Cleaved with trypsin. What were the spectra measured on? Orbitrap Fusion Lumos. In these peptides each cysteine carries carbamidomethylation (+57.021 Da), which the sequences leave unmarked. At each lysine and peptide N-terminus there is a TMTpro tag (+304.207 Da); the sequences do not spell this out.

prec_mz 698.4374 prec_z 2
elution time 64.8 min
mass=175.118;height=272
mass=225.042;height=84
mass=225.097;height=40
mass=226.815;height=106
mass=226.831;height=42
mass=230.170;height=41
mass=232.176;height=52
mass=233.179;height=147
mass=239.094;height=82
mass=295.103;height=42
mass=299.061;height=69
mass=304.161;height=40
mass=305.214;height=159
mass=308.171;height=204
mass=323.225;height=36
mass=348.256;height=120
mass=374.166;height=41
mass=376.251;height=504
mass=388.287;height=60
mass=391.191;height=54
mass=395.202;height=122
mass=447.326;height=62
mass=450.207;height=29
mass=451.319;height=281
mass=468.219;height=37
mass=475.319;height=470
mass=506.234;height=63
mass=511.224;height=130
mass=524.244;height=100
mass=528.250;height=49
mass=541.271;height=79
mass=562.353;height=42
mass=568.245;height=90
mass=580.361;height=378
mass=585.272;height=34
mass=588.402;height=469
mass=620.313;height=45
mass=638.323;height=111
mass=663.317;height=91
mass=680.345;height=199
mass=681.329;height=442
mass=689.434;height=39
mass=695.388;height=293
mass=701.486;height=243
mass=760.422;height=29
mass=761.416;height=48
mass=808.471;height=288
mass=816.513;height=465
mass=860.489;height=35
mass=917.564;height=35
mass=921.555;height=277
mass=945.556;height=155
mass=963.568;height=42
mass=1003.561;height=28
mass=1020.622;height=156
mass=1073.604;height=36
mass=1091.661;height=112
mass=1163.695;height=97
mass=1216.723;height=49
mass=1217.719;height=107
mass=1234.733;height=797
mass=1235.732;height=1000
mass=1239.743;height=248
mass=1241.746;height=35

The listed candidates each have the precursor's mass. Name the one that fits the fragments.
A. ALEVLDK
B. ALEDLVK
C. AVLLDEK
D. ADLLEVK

C, namely AVLLDEK.

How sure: 0.99
Peak identities: intact tag = 305.214 | a1+ = 348.256 | b1+ = 376.251 | a2+ = 447.326 | y1+ = 451.319 | b2+ = 475.319 | y2-H2O+ = 562.353 | y2+ = 580.361 | b3+ = 588.402 | p-H2O++ = 689.434 | y3+ = 695.388 | b4+ = 701.486 | y4+ = 808.471 | b5+ = 816.513 | a6+ = 917.564 | y5+ = 921.555 | b6+ = 945.556 | y6+ = 1020.622